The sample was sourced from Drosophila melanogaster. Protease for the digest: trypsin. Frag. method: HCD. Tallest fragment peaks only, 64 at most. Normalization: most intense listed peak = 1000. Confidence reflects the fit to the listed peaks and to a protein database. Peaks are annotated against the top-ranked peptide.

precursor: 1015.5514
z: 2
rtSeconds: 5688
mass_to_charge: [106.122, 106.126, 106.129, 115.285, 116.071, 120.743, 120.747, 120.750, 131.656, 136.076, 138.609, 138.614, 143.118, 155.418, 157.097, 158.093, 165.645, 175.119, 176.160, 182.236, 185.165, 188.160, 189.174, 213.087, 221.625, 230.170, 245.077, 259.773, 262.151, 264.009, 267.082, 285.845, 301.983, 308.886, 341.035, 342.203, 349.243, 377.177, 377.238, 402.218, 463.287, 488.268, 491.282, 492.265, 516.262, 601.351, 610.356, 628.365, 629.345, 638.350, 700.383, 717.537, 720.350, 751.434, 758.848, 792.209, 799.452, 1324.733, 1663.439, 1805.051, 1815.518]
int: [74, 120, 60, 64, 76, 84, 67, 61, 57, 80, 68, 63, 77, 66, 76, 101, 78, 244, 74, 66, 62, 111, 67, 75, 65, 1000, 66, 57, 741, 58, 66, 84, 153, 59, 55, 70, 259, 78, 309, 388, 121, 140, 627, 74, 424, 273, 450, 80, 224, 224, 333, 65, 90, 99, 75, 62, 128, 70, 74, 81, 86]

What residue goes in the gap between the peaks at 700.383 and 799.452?
gap=99.069; residue=valine (V); residue mass=99.068

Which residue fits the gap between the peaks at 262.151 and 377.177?
The residue matching the gap of 115.026 is aspartate (D), residue mass 115.027.

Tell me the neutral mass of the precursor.
Applying (m/z − 1.00728) × 2 yields 2029.088 Da.

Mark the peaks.
230.170 -> tag ion; 262.151 -> y2; 516.262 -> b3; 402.218 -> b2; 700.383 -> b5; 601.351 -> a4; 175.119 -> y1; 629.345 -> b4; 488.268 -> a3; 799.452 -> b6; 158.093 -> y1-NH3; 720.350 -> y6; 377.177 -> y3; 342.203 -> internal-LID

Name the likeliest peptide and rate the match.
#1 [+229.1629]-GDNIAVIGLIDETIDSR [99%]

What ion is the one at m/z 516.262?
m/z: 516.262 | Ion: b3 | Description: the first 3 residues (GDN), charge 1+

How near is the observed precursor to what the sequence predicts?
Calculated m/z 1015.5520 implies an error of -0.6 ppm.

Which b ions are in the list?
b2, b3, b4, b5 and b6.